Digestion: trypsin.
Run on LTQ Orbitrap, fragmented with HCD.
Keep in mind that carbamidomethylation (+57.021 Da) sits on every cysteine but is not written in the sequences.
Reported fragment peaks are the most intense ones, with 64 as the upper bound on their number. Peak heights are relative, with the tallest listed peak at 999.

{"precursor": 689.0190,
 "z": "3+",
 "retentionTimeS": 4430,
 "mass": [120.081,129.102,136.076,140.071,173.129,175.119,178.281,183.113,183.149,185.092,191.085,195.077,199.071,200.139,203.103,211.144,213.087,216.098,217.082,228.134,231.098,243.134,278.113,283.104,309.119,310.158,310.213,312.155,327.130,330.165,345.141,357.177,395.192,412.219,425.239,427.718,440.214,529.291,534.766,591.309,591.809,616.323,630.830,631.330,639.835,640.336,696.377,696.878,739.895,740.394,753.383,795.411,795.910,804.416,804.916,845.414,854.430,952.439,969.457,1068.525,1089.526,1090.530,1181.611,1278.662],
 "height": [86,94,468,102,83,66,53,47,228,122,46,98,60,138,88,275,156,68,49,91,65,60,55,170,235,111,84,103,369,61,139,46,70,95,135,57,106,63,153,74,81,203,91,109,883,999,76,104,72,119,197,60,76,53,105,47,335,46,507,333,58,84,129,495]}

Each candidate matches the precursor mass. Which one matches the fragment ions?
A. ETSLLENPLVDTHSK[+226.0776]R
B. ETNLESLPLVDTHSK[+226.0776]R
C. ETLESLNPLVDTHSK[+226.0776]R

Choice B, ETNLESLPLVDTHSK[+226.0776]R. Series b and y, matched ions: 14 for A, 18 for B and 14 for C.

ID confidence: good
Ion assignments:
175.119 y1
183.149 int(LP-CO)
199.071 int(ES-H2O)
200.139 int(NL-CO)
203.103 a2
211.144 int(LP)
213.087 b2-H2O
216.098 int(TN)
217.082 int(ES)
228.134 int(NL)
231.098 b2
243.134 int(LE)
310.213 int(PLV)
312.155 int(LES-H2O)
327.130 b3-H2O
330.165 int(LES)
345.141 b3
357.177 int(NLE)
425.239 int(PLVD)
427.718 y5 2+
440.214 b4-H2O
529.291 y2
534.766 y7 2+
591.309 y8 2+
591.809 y8 2+ isotope
616.323 y3
630.830 y9-H2O 2+
631.330 y9-H2O 2+ isotope
639.835 y9 2+
640.336 y9 2+ isotope
696.377 y10 2+
696.878 y10 2+ isotope
739.895 y11 2+
740.394 y11 2+ isotope
753.383 y4
795.411 y12-H2O 2+
795.910 y12-H2O 2+ isotope
804.416 y12 2+
854.430 y5
952.439 y6-NH3
969.457 y6
1068.525 y7
1181.611 y8
1278.662 y9